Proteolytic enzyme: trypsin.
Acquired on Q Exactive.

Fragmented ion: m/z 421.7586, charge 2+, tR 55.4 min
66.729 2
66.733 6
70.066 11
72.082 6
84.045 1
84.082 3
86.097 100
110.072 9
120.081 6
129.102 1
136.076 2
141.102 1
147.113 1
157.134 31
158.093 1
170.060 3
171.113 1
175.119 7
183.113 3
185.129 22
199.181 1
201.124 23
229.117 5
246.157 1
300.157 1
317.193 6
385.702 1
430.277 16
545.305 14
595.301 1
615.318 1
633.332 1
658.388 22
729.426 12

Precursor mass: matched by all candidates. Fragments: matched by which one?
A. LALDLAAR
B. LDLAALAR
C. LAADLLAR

Chosen: A (LALDLAAR). For the b and y ions, the match counts are 8 for A, 5 for B and 5 for C.

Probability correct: 99%
Peak identities: 86.097 [imm L/I] | 157.134 [a2] | 201.124 [internal LD-CO] | 185.129 [b2] | 658.388 [y6] | 430.277 [y4] | 545.305 [y5] | 729.426 [y7] | 175.119 [y1] | 317.193 [y3] | 229.117 [internal LD] | 158.093 [y1-NH3] | 300.157 [internal ALD] | 246.157 [y2]